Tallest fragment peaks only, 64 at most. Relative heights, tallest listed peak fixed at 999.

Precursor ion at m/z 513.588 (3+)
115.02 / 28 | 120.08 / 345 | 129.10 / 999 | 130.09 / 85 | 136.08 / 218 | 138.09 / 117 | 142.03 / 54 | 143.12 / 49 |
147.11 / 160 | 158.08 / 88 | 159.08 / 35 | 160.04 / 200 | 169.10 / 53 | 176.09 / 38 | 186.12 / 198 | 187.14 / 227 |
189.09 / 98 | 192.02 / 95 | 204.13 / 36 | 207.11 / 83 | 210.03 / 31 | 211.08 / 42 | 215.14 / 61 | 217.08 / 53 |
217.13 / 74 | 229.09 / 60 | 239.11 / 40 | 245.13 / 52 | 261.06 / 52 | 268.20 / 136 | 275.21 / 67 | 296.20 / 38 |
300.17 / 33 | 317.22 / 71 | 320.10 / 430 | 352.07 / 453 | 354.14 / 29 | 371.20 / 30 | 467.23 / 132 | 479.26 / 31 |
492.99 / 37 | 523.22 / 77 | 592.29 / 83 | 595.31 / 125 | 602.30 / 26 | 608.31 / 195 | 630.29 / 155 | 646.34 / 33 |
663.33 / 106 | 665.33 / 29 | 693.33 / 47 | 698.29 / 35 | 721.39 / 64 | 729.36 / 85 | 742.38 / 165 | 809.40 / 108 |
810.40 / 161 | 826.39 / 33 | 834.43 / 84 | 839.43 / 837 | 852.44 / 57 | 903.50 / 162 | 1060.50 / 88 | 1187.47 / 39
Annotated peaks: {"immonium F": 120.08, "y1-H2O": 129.10, "y1-NH3": 130.09, "immonium Y": 136.08, "y1": 147.11, "b2": 239.11, "y2": 275.21, "b3": 354.14, "b4": 467.23, "y5": 592.29, "a5": 602.30, "b5": 630.29, "y6": 663.33, "b6": 729.36, "y7": 810.40}
Proposed sequence: THDIYVFASDDKK
Probability correct: 0.99
Calculated monoisotopic mass: 1537.7413 Da | Intensity explained: 34% | Bonds covered: 9 of 12 | Protein: Uncharacterized protein (SAMN05444388_10860, A0A1M5R951) | Location: 69-81 | Order not shown by the fragments: T1-H2, S9-D11

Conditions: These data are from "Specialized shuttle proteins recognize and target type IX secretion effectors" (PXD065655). The biological material was derived from Flavobacterium johnsoniae. Sample conditions: strain: CJ1827 (streptomycin-resistant derivative of ATCC 17061); material: cell lysate; medium: Casitone Yeast Extract (CYE); extract: anti-GFP co-immunoprecipitation after DSSO cross-linking. Proteins were proteolysed with trypsin. The experiment used Q Exactive Plus as its mass spectrometer. The software merged each recognised isotope cluster into one peak at charge 1.